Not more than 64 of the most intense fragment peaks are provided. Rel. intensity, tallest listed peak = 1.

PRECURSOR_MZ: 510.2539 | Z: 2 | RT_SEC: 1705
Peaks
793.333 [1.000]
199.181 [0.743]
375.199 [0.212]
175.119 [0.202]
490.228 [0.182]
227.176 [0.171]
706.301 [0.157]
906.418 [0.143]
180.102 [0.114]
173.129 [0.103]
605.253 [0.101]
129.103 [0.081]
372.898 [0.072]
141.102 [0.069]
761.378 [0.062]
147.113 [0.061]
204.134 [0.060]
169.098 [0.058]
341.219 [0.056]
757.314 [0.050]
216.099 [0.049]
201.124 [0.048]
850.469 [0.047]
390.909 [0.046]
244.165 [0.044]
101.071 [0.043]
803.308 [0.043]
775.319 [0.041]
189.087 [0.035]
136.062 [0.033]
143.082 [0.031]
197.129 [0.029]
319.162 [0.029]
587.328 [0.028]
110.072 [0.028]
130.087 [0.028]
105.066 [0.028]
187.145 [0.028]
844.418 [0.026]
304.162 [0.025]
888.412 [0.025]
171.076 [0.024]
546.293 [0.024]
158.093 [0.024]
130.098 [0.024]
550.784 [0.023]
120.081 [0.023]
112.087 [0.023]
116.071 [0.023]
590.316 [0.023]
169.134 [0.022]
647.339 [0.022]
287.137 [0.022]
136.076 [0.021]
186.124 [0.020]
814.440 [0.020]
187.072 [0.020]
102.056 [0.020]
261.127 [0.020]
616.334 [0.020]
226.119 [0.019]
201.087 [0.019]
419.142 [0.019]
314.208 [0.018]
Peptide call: LLSTDDAER, probability 99%
Modified residues: none
Calculated monoisotopic mass: 1018.4931 Da
Mass error: +0.1 ppm
Protein's organism: Drosophila melanogaster
Neutral mass: 1018.493 Da
Order not fixed by the main ion series: none
Assignments:
mz,ion
793.333,y7
199.181,a2
375.199,y3
175.119,y1
490.228,y4
227.176,b2
706.301,y6
906.418,y8
173.129,LS-CO internal
605.253,y5
201.124,LS internal
775.319,y7-H2O
189.087,ST internal
304.162,y2
888.412,y8-H2O
171.076,ST-H2O internal
158.093,y1-NH3
112.087,immonium R-NH3
287.137,y2-NH3
187.072,DA internal
102.056,immonium E
201.087,AE internal
419.142,STDD internal
314.208,b3

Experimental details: The origin of the sample is Drosophila melanogaster. Proteins were digested with trypsin. Instrument used: Q Exactive. Fragmentation used: HCD.